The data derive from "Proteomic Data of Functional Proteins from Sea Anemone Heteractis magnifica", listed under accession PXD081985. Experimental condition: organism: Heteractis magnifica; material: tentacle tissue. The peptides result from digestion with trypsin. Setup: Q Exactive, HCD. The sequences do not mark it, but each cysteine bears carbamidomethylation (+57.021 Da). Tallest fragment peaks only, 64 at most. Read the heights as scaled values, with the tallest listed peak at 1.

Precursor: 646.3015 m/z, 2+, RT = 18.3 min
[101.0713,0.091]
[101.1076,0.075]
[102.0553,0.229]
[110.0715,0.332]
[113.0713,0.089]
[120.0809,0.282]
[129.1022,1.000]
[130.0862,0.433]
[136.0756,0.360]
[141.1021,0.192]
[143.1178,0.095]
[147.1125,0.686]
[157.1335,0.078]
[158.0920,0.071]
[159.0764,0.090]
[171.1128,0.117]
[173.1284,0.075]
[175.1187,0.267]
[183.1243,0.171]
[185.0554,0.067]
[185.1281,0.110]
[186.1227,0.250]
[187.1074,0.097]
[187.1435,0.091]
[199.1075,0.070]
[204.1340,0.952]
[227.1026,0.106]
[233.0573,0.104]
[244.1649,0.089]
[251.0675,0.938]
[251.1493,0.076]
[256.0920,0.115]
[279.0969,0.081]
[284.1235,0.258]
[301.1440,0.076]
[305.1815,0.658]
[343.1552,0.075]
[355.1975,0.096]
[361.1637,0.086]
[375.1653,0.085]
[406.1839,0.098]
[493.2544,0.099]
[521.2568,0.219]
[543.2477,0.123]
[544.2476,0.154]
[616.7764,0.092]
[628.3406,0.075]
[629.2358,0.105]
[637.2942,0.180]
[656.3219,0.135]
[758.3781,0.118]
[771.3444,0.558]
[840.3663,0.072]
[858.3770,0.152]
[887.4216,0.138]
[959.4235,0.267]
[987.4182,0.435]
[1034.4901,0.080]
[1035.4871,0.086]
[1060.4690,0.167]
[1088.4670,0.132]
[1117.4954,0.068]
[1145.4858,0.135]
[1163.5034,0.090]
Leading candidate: [+26.0157]-RFYYDSETGK 0.80; or something unlisted 0.20
Fragment annotation: 147.1125 is y1, 204.1340 is y2, 305.1815 is y3, 521.2568 is y5, 183.1243 is b1, 493.2544 is b3, 656.3219 is b4, 771.3444 is b5, 858.3770 is b6, 987.4182 is b7, 1088.4670 is b8, 1145.4858 is b9, 129.1022 is y1-H2O, 130.0862 is y1-NH3, 186.1227 is y2-H2O, 187.1074 is y2-NH3, 840.3663 is b6-H2O, 959.4235 is a7, 1060.4690 is a8, 1117.4954 is a9, 637.2942 is p-H2O^2, 159.0764 is int. TG, 279.0969 is int. YD, 101.1076 is imm. K, 102.0553 is imm. E, 120.0809 is imm. F, 136.0756 is imm. Y